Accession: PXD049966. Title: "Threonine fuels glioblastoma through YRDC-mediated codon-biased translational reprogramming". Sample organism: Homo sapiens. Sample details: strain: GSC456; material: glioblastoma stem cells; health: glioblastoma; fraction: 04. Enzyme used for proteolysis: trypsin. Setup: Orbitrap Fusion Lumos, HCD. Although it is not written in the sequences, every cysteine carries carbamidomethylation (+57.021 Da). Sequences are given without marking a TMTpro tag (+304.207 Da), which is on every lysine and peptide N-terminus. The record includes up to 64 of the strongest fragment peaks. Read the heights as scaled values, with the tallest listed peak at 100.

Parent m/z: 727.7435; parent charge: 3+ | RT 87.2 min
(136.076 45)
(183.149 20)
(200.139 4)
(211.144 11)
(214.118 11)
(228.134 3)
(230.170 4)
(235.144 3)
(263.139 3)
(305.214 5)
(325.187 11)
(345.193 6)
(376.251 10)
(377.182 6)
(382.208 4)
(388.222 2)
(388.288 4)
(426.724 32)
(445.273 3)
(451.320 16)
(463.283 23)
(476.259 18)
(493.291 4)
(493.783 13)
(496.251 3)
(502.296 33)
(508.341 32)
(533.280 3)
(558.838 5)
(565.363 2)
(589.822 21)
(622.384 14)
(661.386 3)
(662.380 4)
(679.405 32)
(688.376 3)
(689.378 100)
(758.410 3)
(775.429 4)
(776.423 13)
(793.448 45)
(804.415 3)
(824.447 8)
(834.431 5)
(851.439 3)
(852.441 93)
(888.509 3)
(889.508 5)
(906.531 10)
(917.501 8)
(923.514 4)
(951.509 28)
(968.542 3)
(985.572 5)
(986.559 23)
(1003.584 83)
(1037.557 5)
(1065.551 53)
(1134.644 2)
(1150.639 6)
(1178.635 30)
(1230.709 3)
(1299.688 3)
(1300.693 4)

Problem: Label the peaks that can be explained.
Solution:
451.32,y1
508.34,y2
622.38,y3
679.41,y4
793.45,y5
906.53,y6
1003.58,y7
502.30,y7++
558.84,y8++
1230.71,y9
376.25,b1
463.28,b2
689.38,b4
852.44,b5
951.51,b6
1065.55,b7
1178.64,b8
662.38,y4-NH3
776.42,y5-NH3
889.51,y6-NH3
986.56,y7-NH3
493.78,y7-NH3++
445.27,b2-H2O
834.43,b5-H2O
661.39,a4
824.45,a5
923.51,a6
1037.56,a7
1150.64,a8
183.15,internal LP-CO
200.14,internal NL-CO
211.14,internal LP
214.12,internal VN
228.13,internal NL
235.14,internal YV-CO
263.14,internal YV
325.19,internal NLP
377.18,internal YVN
382.21,internal PING
496.25,internal PINGN
136.08,immonium Y
305.21,cleaved tag

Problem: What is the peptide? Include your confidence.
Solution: ASPEYVNLPINGNGK (high)

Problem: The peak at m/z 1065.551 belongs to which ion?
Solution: It is b7 at m/z 1065.551: the first 7 residues (ASPEYVN), charge 1+.